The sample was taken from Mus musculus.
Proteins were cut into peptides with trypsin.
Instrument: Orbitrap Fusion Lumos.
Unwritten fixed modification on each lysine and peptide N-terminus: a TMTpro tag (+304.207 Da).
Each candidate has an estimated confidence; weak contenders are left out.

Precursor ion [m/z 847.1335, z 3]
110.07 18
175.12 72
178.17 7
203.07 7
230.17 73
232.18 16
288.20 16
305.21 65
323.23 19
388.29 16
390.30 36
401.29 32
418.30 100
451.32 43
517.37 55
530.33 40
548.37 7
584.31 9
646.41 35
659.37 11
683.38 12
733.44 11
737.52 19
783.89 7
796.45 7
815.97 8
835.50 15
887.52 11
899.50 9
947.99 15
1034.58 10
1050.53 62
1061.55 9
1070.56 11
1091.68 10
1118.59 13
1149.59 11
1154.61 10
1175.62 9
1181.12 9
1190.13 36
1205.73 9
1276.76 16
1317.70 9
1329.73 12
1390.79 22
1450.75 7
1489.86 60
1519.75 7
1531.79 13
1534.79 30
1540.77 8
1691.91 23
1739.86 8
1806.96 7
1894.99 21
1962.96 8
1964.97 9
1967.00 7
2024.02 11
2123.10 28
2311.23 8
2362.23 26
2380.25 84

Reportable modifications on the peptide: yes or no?
The answer is no.

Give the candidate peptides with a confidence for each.
LVESDSDVNANKEELLR [very strong, 99%]

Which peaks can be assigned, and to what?
b1+: 418.30
y1+: 175.12
whole tag: 305.21
b7+: 1050.53
y10+: 1489.86
b2+: 517.37
y4+: 530.33
a1+: 390.30
b3+: 646.41
y3+: 401.29
y12+: 1691.91
y9+: 1390.79
y2+: 288.20
y8+: 1276.76
y5+: 659.37
b4+: 733.44
b8+: 1149.59
y6+: 1091.68
y16++: 1061.55
y13+: 1806.96
internal SD: 203.07

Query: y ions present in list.
y1, y2, y3, y4, y5, y6, y8, y9, y10, y12, y13 and y16.

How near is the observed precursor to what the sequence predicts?
Since the calculated m/z is 847.1335, the error works out to 0.0 ppm.